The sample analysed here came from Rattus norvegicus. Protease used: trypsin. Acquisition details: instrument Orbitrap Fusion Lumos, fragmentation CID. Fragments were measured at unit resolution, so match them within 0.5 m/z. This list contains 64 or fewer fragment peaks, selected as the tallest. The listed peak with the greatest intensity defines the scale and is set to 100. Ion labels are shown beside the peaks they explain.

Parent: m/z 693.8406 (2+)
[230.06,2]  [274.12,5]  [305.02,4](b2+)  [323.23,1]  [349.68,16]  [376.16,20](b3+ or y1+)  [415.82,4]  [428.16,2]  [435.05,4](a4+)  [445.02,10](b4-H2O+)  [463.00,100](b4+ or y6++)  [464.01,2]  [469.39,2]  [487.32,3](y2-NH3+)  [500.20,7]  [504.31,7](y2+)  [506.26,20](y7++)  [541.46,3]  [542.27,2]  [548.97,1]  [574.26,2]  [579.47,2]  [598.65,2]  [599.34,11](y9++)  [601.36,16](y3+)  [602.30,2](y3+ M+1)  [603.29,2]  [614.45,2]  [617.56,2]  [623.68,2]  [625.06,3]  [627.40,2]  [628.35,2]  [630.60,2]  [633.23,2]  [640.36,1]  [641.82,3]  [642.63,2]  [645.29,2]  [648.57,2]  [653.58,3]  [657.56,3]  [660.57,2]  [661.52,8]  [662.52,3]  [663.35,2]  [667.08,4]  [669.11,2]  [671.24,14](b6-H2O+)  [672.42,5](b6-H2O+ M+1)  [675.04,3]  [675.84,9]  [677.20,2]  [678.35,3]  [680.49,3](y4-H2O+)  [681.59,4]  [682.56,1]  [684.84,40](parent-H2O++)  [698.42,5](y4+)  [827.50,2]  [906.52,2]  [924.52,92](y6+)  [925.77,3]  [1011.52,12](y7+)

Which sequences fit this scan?
[+42.0106]-M[+15.9949]DASPEPPQK[+229.1629] [confident]

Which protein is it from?
Sulfate anion transporter 1 (Slc26a1, P45380), residues 1 to 10.

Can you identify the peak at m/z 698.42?
That peak, m/z 698.42, is y4+: the last 4 residues (PPQK), charge 1+.

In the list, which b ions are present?
b2.

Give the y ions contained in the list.
y2, y3, y4, y6, y7 and y9.